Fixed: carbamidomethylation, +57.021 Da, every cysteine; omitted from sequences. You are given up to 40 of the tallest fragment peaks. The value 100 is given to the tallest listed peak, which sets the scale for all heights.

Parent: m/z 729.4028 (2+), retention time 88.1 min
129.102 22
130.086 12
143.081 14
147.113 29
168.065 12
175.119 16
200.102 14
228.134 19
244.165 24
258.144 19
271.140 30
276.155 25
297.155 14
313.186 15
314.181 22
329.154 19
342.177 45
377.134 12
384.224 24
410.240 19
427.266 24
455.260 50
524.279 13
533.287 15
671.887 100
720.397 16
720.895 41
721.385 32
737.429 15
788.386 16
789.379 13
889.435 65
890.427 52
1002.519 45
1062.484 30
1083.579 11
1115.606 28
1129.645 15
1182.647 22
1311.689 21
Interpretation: N(deam)GRPVLVGTTSVEK (fairly high, 90%)
PTMs: deamidation on N1
Chemical formula: C62H108N18O22
Calculated mass: 1456.7886 Da
Precursor mass error: +1.7 ppm
Bond coverage: 6 of 13
Order not fixed by the main ion series: G2-R3, P4-V7, G8-S11
Ion assignments:
129.102 y1-H2O
130.086 y1-NH3
147.113 y1
258.144 y2-H2O
276.155 y2
329.154 b3
533.287 b11-H2O^2
671.887 y13^2
720.397 p-H2O^2
737.429 b7
1083.579 b11
1129.645 y11
1182.647 b12
1311.689 b13

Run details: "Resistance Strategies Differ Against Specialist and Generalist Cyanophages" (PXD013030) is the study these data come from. The sample: organism: Synechococcus; treatment: cyanophage infection. Peptides were produced with trypsin as the protease. The instrument in this experiment was Q Exactive; ions were fragmented by HCD.